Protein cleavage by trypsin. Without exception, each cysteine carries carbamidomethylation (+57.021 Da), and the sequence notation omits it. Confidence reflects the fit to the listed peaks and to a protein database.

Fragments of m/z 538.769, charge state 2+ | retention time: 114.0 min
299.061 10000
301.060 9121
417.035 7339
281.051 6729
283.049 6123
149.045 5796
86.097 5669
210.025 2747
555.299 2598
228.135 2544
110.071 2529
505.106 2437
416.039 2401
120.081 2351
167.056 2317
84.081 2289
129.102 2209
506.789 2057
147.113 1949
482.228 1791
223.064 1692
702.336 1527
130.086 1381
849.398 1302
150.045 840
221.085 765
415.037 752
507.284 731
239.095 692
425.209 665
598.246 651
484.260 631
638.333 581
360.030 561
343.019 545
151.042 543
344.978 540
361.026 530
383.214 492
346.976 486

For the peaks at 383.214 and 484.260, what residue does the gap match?
The two peaks differ by 101.046; this matches threonine (T), residue mass 101.048.

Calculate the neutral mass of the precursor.
In daltons, 1075.523, from (m/z − 1.00728) × 2.

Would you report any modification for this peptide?
Yes, this peptide carries oxidation on M4.

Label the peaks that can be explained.
86.097 (imm L/I); 555.299 (y5); 228.135 (b2); 110.071 (imm H); 120.081 (imm F); 482.228 (y8++); 702.336 (y6); 849.398 (y7); 425.209 (y7++); 484.260 (y4); 638.333 (y6-CH4SO); 383.214 (y3)

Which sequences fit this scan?
INFM[+15.9949]ATHAR (secure, 99%)

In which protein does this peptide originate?
3,4-dihydroxy-2-butanone 4-phosphate synthase (ribB, O25484, Helicobacter pylori), residues 45 to 53.